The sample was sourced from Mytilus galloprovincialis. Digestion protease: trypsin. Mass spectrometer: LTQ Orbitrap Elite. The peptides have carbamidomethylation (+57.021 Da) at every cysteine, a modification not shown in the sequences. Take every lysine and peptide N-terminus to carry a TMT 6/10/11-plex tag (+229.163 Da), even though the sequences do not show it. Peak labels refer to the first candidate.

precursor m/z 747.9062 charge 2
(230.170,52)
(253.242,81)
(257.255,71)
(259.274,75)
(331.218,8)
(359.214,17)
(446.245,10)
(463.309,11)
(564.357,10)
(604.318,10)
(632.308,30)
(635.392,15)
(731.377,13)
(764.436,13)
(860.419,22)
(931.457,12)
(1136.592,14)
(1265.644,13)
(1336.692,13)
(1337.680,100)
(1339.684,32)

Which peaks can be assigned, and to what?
{"intact tag": 230.170, "a1+": 331.218, "b1+": 359.214, "b2+": 446.245, "y2+": 463.309, "y3+": 564.357, "a4+": 604.318, "b4+": 632.308, "y4+": 635.392, "b5+": 731.377, "y5+": 764.436, "b6+": 860.419, "b7+": 931.457, "y9+": 1136.592}

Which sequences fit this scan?
ESGEVEATSK [secure]

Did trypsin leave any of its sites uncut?
No, none.

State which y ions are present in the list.
y2, y3, y4, y5 and y9.